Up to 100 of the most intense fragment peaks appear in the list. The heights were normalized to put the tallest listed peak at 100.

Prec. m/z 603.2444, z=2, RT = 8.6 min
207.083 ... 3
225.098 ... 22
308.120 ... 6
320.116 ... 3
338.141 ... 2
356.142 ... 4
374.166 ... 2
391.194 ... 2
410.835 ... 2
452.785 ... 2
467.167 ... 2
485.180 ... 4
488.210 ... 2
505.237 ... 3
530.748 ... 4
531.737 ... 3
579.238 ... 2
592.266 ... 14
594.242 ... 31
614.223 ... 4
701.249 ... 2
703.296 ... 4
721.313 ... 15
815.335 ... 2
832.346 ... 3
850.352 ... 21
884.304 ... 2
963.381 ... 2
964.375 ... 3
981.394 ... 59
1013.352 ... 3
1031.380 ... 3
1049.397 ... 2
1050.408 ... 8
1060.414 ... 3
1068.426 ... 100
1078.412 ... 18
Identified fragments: b2 at 225.10, b3 at 356.14, y3-NH3 at 374.17, y3 at 391.19, b4-H2O at 467.17, b4 at 485.18, y4-NH3 at 488.21, y4 at 505.24, y5 at 592.27, parent-H2O 2+ at 594.24, b5 at 614.22, b6 at 701.25, y6-H2O at 703.30, y6 at 721.31, y7-H2O at 832.35, y7 at 850.35, b8-H2O at 884.30, y8-H2O at 963.38, y8-NH3 at 964.38, y8 at 981.39, b9-H2O at 1013.35, b9 at 1031.38, y9-H2O at 1050.41, y9 at 1068.43
Hits:
- HSMEESNSER (99%)
Molecular formula: C45H72N16O21S; Mass error: -3.0 ppm; Intensity explained: 86%; Backbone bonds with an ion: 8 of 9; Measured neutral mass: 1204.474 Da; Residues the ladder does not order: S8-E9

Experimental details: Sample origin: Oncorhynchus mykiss. The sample: material: posterior intestinal mucosa; treatment: Yersinia ruckeri biotype 2 (A7959-11) bath exposure; time: 3 days post exposure; extract: FASP tryptic digest. Peptides were generated by digestion with trypsin. The mass spectrometer was TripleTOF 5600.